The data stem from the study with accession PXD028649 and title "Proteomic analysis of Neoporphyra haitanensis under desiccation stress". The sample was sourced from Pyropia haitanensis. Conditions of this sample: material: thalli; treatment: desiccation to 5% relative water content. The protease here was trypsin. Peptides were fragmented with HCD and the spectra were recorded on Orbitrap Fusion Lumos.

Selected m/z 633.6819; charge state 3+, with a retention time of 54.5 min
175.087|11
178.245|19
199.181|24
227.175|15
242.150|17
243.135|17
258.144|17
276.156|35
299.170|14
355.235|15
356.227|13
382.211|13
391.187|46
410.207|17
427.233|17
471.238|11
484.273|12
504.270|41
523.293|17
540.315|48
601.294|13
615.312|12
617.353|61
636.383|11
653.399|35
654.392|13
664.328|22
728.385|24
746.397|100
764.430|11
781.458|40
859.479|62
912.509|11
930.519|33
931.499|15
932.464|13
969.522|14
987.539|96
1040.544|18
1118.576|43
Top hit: ILQQGIQMGAIELLDEK
Estimated probability: 99%
Bonds covered: 13 of 16
Stretches of unproven order: Q4-G5, E16-K17
Assigned peaks: a2 199.181, b2 227.175, internal LQ 242.150, internal IE 243.135, y2-H2O 258.144, y2 276.156, internal QGI 299.170, b3 355.235, y3 391.187, internal LQQG 427.233, y4 504.270, b5-NH3 523.293, b5 540.315, y11-NH3(2+) 615.312, y5 617.353, b6 653.399, y6-H2O 728.385, y6 746.397, b7-NH3 764.430, b7 781.458, y7 859.479, b8 912.509, y8 930.519, b9 969.522, y9 987.539, b10 1040.544, y10 1118.576